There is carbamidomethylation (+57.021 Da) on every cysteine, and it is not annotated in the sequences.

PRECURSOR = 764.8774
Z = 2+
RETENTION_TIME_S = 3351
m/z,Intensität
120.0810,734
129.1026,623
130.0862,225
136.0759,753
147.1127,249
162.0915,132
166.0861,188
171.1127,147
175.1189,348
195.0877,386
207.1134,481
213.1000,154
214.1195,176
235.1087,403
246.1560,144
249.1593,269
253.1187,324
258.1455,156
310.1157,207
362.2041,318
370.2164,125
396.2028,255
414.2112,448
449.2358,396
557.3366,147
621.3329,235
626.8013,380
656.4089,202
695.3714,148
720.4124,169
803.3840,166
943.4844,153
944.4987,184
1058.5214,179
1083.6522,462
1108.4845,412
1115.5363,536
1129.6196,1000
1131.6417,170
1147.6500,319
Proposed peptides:
1. YIHGN(deam)TFFVSGGTK	0.98
Formula: C71H101N17O21; Share of listed intensity explained: 50%; Cleavages seen: 8 of 13; Order taken from the database: Y1-I2, T6-F7, F8-V9, G11-T13
Assignments: 120.0810 = immonium F; 129.1026 = y1-18; 130.0862 = y1-17; 136.0759 = immonium Y; 147.1127 = y1; 195.0877 = int HG; 249.1593 = a2; 310.1157 = int HGN(deam); 362.2041 = y4; 396.2028 = b3-18; 414.2112 = b3; 449.2358 = y5; 626.8013 = y12(2+); 695.3714 = y7; 943.4844 = y9; 1058.5214 = y10; 1115.5363 = y11

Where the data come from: Recorded for this sample: organism: Clostridium kluyveri-dominated enrichment culture; material: cell pellet; medium: mineral medium. Enzymatic digestion was performed using trypsin. MS instrument: Q Exactive | fragmentation: HCD.